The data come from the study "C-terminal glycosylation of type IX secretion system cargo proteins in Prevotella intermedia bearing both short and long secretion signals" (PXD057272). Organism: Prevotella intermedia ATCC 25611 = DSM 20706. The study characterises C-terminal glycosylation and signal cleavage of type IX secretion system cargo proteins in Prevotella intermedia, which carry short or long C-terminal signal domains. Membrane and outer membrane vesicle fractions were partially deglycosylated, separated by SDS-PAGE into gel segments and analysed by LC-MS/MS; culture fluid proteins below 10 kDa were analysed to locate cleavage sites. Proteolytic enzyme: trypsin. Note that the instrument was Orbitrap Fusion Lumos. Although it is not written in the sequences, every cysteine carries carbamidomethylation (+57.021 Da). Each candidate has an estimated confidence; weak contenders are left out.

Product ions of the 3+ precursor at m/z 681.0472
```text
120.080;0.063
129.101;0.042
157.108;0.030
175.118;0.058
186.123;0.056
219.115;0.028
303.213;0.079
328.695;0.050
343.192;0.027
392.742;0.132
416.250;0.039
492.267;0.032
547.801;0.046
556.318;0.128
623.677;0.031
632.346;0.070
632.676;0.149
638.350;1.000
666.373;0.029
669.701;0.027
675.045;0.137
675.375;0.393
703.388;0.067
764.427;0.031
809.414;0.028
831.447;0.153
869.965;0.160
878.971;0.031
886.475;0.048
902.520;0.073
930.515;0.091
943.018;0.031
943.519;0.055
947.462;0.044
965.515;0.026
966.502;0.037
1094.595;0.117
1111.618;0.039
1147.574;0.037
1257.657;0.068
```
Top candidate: RIGGATFQVPTEIRPDRK
Est. probability: 90%
PTMs: none
Chemical formula: C89H149N29O26
Monoisotopic mass: 2040.1229 Da
Share of listed intensity explained: 52%
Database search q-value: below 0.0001
Observed mass: 2040.120 Da
Order not shown by the fragments: G3-T6, P10-E12, I13-D16, R17-K18
Identified fragments:
Imm-F 120.080
y1-18 129.101
y2 303.213
b7-18^2 343.192
y6^2 392.742
y9-17^2 547.801
b6 556.318
p-18^3 675.045
p-17^3 675.375
b7 703.388
b8 831.447
b16^2 869.965
y16^2 886.475
a9 902.520
b9 930.515
y17^2 943.018
y17^2 iso1 943.519
y9-17 1094.595
y9 1111.618
b12 1257.657